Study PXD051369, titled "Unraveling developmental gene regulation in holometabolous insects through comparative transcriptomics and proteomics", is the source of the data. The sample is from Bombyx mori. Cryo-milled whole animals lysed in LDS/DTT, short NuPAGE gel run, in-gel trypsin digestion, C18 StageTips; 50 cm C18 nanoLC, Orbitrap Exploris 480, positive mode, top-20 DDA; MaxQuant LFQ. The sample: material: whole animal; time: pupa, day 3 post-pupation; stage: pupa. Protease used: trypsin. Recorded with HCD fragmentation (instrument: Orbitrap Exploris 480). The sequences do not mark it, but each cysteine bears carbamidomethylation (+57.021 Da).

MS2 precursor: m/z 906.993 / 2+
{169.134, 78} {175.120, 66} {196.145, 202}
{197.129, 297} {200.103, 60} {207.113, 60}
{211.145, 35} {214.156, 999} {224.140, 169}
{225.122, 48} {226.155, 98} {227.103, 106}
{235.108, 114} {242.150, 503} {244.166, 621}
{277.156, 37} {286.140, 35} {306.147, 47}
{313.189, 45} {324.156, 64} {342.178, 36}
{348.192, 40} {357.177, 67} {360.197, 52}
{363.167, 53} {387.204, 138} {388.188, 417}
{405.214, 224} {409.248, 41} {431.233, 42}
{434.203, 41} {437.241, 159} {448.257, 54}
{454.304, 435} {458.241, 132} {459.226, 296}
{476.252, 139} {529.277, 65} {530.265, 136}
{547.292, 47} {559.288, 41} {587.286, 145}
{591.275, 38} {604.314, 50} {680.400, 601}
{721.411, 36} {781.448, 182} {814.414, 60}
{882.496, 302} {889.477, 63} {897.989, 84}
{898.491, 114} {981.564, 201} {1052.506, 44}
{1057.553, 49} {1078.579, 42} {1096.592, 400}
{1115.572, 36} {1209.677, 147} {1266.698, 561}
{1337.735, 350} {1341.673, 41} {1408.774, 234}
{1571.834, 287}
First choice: QIYAAGLDVTTPEPLPK
How sure: almost certain, 99%
PTMs: none; Calculated mass: 1811.9669 Da; Observed mass: 1811.971 Da; Residues the ladder does not order: Q1-I2, P12-E13, P14-L15, P16-K17
Assigned peaks:
- 244.166: y2 +PK
- 454.304: y4 +PL
- 680.400: y6 +PE
- 781.448: y7 +T
- 882.496: y8 +T
- 981.564: y9 +V
- 1096.592: y10 +D
- 1209.677: y11 +L
- 1266.698: y12 +G
- 1337.735: y13 +A
- 1408.774: y14 +A
- 1571.834: y15 +Y
- 242.150: b2 +QI
- 405.214: b3 +Y
- 476.252: b4 +A
- 547.292: b5 +A
- 604.314: b6 +G
- 226.155: y2-H2O
- 1078.579: y10-H2O
- 224.140: b2-H2O
- 225.122: b2-NH3
- 387.204: b3-H2O
- 388.188: b3-NH3
- 458.241: b4-H2O
- 459.226: b4-NH3
- 529.277: b5-H2O
- 530.265: b5-NH3
- 587.286: b6-NH3
- 814.414: b8-H2O
- 1115.572: b11-H2O
- 1341.673: b13-H2O
- 214.156: a2
- 448.257: a4
- 897.989: precursor-H2O++
- 200.103: internal AAG
- 207.113: internal YA-CO
- 211.145: internal PL
- 227.103: internal PE
- 235.108: internal YA
- 277.156: internal IY
- 286.140: internal GLD
- 306.147: internal YAA
- 313.189: internal AAGL
- 324.156: internal PEP
- 348.192: internal IYA
- 357.177: internal AGLD
- 363.167: internal YAAG
- 437.241: internal PEPL
- 898.491: precursor-H2O++ 13C